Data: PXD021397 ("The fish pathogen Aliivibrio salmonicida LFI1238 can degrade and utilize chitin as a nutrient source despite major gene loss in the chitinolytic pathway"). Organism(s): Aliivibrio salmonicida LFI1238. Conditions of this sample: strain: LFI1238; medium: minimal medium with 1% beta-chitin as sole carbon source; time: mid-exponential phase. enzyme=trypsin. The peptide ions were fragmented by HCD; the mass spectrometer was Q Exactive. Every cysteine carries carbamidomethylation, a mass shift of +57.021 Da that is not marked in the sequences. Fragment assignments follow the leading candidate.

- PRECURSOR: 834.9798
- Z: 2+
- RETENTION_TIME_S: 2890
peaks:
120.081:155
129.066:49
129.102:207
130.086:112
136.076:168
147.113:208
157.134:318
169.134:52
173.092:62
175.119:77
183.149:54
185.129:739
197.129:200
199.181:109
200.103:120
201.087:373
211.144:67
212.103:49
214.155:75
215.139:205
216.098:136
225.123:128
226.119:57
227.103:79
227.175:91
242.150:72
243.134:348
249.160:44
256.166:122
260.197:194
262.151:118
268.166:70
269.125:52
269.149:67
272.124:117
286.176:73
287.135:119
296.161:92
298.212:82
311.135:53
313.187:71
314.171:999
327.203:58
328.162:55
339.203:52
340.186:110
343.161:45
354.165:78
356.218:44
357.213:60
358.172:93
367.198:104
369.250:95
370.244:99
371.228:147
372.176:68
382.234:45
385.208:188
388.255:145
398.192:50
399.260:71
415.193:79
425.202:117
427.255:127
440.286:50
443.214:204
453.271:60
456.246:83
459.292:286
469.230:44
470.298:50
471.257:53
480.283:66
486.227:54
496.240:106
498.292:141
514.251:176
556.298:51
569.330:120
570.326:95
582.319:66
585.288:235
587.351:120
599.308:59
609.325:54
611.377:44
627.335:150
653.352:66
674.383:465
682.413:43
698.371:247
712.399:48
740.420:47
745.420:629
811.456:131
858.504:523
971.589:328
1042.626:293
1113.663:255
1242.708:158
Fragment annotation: {"y1": 147.113, "y2": 260.197, "y3": 388.255, "y4": 459.292, "y5": 587.351, "y6": 674.383, "y7": 745.420, "y8": 858.504, "y9": 971.589, "y10": 1042.626, "y11": 1113.663, "y12": 1242.708, "b2": 185.129, "b3": 314.171, "b4": 427.255, "b5": 556.298, "b6": 627.335, "b7": 698.371, "b8": 811.456, "y1-H2O": 129.102, "y1-NH3": 130.086, "y3-H2O": 370.244, "y3-NH3": 371.228, "y5-NH3": 570.326, "b3-H2O": 296.161, "b6-H2O": 609.325, "a2": 157.134, "a3": 286.176, "a4": 399.260, "internal AE-CO": 173.092, "internal LL-CO": 199.181, "internal QA": 200.103, "internal AE": 201.087, "internal QL-CO": 214.155, "internal EL-CO": 215.139, "internal SQ": 216.098, "internal EL-H2O": 225.123, "internal LL": 227.175, "internal QL": 242.150, "internal EL": 243.134, "internal AAL": 256.166, "internal ASQ-H2O": 269.125, "internal EAA": 272.124, "internal ASQ": 287.135, "internal ALL": 298.212, "internal AQL": 313.187, "internal QAQ": 328.162, "internal ELE-H2O": 354.165, "internal ASQA": 358.172, "internal AALL": 369.250, "internal ELE": 372.176, "internal LEAA": 385.208, "internal SQAQ": 415.193, "internal AELE": 443.214}
Best hit: IAELEAALLASQAQLK (almost certain)
Modifications: none | Mass error: -0.4 ppm | Intensity explained: 74% | Bonds covered: 14 of 15 | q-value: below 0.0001 | Protein's organism: Aliivibrio salmonicida | Residues whose order the peaks leave open: I1-A2